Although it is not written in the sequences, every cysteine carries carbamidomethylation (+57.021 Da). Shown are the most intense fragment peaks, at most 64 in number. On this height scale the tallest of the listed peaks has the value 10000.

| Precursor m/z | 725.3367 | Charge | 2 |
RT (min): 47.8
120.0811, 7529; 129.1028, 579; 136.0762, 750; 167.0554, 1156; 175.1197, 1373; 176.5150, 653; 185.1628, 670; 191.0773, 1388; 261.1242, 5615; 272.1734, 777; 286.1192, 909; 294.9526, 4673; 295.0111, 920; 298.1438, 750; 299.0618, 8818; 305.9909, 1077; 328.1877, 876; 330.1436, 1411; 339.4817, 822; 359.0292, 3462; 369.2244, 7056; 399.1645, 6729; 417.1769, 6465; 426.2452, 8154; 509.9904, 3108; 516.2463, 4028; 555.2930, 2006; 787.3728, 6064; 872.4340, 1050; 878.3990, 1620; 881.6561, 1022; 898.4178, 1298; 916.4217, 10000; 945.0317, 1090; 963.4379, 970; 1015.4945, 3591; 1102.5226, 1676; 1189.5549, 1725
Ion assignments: 175.1197 -> y(1), 272.1734 -> y(2), 369.2244 -> y(3), 426.2452 -> y(4), 555.2930 -> y(5), 787.3728 -> y(7), 916.4217 -> y(8), 1015.4945 -> y(9), 1102.5226 -> y(10), 1189.5549 -> y(11), 261.1242 -> b(2), 898.4178 -> y(8)-H2O, 330.1436 -> b(3)-H2O, 417.1769 -> b(4)-H2O, 516.2463 -> b(5)-H2O, 120.0811 -> imm F
Candidate: [+42.0106]-AFSSVETMEGPPR [99%]
Calculated monoisotopic mass: 1448.6606 Da | Neutral mass: 1448.659 Da | Order not shown by the fragments: A1-F2, T7-M8

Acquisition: organism=Homo sapiens. Ions fragmented via HCD.